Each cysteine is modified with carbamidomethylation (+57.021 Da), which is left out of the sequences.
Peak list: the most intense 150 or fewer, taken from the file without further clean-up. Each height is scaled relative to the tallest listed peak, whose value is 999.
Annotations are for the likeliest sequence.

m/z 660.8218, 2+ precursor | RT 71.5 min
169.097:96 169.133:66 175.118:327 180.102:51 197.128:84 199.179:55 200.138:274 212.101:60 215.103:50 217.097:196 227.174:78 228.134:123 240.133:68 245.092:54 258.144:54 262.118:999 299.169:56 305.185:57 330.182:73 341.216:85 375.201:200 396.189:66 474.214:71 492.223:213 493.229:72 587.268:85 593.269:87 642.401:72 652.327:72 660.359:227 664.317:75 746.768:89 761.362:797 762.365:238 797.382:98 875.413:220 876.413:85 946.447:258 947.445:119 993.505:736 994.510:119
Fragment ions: 492.223 (y4), 593.269 (y5), 664.317 (y6), 761.362 (y7), 875.413 (y8), 946.447 (y9), 262.118 (b2), 375.201 (b3), 258.144 (y2-NH3), 474.214 (y4-H2O), 245.092 (b2-NH3), 169.097 (int. PA), 200.138 (int. NI-CO), 212.101 (int. NP), 228.134 (int. NI), 299.169 (int. NIA), 493.229 (y4 13C), 762.365 (y7 13C), 876.413 (y8 13C), 947.445 (y9 13C)
Match: FNIANPATGCQK
Confidence: confident, 99%
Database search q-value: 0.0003
Order taken from the database: F1-N2, G9-K12

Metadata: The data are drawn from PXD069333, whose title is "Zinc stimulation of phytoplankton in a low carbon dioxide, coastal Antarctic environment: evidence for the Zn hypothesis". Digestion: trypsin. Which instrument? Orbitrap Fusion.